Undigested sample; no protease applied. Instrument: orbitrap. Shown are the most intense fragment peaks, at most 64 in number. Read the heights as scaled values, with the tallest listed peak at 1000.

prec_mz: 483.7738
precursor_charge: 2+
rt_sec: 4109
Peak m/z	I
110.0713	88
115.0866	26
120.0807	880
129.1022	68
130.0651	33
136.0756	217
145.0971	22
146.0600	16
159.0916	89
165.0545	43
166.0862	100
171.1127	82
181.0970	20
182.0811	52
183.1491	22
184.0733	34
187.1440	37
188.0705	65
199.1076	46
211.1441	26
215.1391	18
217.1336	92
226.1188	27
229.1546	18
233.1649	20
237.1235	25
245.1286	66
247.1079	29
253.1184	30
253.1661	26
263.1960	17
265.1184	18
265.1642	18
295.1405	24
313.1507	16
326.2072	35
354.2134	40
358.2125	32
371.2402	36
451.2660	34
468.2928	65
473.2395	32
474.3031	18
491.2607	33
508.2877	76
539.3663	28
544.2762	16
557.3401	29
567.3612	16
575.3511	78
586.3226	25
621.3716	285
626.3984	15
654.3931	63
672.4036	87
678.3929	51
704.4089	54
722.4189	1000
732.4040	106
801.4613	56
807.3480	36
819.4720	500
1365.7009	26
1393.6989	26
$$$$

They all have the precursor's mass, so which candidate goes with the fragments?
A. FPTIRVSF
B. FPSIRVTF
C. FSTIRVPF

A
Matched b and y fragment ions: 8 for A, 5 for B and 4 for C.

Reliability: 99%
Marked peaks:
| m/z | ion |
|---|---|
| 166.0862 | y1 |
| 253.1184 | y2 |
| 508.2877 | y4 |
| 621.3716 | y5 |
| 722.4189 | y6 |
| 819.4720 | y7 |
| 245.1286 | b2 |
| 801.4613 | b7 |
| 491.2607 | y4-17 |
| 704.4089 | y6-18 |
| 217.1336 | a2 |
| 171.1127 | int PT-28 |
| 181.0970 | int PT-18 |
| 187.1440 | int TI-28 |
| 199.1076 | int PT |
| 215.1391 | int TI |
| 371.2402 | int TIR |
| 468.2928 | int PTIR |
| 567.3612 | int PTIRV |
| 654.3931 | int PTIRVS |
| 120.0807 | immonium F |